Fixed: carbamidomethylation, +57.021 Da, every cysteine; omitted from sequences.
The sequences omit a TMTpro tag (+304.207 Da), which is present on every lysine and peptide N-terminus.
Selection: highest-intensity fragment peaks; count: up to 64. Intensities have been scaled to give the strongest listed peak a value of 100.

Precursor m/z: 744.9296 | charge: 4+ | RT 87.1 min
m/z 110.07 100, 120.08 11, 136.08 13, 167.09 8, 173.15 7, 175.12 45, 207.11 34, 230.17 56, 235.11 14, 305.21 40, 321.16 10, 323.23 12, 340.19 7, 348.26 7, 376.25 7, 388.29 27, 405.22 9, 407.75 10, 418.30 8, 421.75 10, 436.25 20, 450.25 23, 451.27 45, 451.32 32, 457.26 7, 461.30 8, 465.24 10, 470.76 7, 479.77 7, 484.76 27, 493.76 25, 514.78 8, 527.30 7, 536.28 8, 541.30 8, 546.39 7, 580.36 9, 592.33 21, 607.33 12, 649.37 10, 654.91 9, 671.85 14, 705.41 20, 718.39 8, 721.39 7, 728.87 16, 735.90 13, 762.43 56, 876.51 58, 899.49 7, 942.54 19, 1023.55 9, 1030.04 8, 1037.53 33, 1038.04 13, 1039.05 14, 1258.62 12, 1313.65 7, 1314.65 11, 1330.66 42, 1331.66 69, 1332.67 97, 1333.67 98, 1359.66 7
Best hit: ASELGHSLNENVLKPAQEK (prob. 99%)
Formula: C112[13C]21H221N29[15N]6O40
Mass error: +1.0 ppm
Bond coverage: 13 of 18
Species: Homo sapiens
Ion assignments:
110.07 → imm. H
305.21 → intact tag
348.26 → a1
376.25 → b1
450.25 → b6^2
451.32 → y1
484.76 → b7-H2O^2
493.76 → b7^2
541.30 → b8-H2O^2
580.36 → y2
592.33 → b3
607.33 → b9^2
654.91 → y6^2
671.85 → b10^2
705.41 → b4
728.87 → b11^2
762.43 → b5
876.51 → y5
899.49 → b6

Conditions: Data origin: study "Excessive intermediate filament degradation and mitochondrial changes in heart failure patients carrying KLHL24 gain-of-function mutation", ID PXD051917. The material is from Homo sapiens. Proteins were cut into peptides with trypsin. The instrument was Orbitrap Exploris 480, and the fragmentation method was HCD.